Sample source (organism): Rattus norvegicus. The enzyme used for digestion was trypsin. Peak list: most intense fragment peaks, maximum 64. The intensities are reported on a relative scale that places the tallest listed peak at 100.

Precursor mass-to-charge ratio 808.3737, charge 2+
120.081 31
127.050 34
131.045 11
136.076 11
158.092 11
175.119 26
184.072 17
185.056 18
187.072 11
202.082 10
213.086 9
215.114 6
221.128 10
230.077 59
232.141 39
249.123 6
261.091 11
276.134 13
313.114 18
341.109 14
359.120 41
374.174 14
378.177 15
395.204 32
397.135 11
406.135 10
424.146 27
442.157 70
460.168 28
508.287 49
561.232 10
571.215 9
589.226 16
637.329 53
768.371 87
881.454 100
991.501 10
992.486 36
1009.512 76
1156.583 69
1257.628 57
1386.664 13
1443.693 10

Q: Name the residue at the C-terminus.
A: Arginine, symbol R.

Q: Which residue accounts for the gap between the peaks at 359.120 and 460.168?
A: The difference is 101.048, which corresponds to threonine (T), residue mass 101.048.

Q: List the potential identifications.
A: (cam)-DGETFQLMELYGR
Confidence: 0.85
Other candidates: D(cam)GETFQLMELYGR 0.05

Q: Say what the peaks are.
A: imm(F) (120.081), imm(Y) (136.076), y1-NH3 (158.092), y1 (175.119), internal GE (187.072), a2 (202.082), y2-NH3 (215.114), internal TF-CO (221.128), b2 (230.077), y2 (232.141), internal TF (249.123), internal ME (261.091), internal FQ (276.134), b3-H2O (341.109), b3 (359.120), internal LME (374.174), y3-NH3 (378.177), y3 (395.204), b4-H2O (442.157), b4 (460.168), y4 (508.287), b5-H2O (589.226), y5 (637.329), y6 (768.371), y7 (881.454), y8-H2O (991.501), y8-NH3 (992.486), y8 (1009.512), y9 (1156.583), y10 (1257.628), y11 (1386.664), y12 (1443.693)